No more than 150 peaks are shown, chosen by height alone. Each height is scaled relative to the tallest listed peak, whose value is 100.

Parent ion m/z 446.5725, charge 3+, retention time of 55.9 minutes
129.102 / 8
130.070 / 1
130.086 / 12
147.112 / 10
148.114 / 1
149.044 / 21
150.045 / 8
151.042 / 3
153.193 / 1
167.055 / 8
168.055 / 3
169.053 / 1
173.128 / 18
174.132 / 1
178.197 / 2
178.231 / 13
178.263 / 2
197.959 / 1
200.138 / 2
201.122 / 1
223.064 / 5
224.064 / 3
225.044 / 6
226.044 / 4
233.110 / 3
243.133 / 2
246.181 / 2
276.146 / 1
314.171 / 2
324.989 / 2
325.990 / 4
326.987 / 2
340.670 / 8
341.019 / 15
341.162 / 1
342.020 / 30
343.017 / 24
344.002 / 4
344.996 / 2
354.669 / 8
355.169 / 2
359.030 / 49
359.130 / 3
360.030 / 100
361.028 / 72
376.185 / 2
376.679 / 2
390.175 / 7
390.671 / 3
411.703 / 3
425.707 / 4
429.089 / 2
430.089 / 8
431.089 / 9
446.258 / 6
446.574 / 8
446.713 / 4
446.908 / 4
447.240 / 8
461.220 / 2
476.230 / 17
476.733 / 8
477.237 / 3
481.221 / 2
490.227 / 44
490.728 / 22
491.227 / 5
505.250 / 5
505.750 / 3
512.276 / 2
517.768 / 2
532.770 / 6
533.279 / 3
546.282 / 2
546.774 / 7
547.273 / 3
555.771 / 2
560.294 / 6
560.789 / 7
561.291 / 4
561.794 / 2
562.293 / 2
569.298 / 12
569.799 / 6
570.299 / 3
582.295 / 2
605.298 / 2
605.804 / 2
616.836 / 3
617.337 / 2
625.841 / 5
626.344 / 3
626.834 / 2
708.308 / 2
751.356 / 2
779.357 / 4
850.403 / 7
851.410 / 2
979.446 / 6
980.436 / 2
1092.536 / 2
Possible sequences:
#1 SLNLLEAAELVK with a calcium ion in place of two protons (+37.947 Da) (unlocalised) [high]
Peak assignments: 147.112: y(1); 246.181: y(2); 512.276: y(9)++; 569.298: y(10)++; 625.841: y(11)++; 201.122: b(2); 779.357: b(7); 850.403: b(8); 979.446: b(9); 1092.536: b(10); 129.102: y(1)-H2O; 130.086: y(1)-NH3; 390.671: y(7)-NH3++; 560.294: y(10)-H2O++; 560.789: y(10)-NH3++; 616.836: y(11)-H2O++; 173.128: a(2); 446.574: p+++; 148.114: y(1) isotope; 174.132: a(2) isotope; 446.908: p+++ isotope; 561.291: y(10)-NH3++ isotope; 561.794: y(10)-NH3++ 2nd isotope; 562.293: y(10)-NH3++ 3rd isotope; 569.799: y(10)++ isotope; 570.299: y(10)++ 2nd isotope; 617.337: y(11)-H2O++ isotope; 626.344: y(11)++ isotope; 851.410: b(8) isotope

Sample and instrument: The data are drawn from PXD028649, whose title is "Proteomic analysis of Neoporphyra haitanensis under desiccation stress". Sample origin: Pyropia haitanensis. The proteins had been digested by trypsin. Measured on Orbitrap Fusion Lumos (HCD).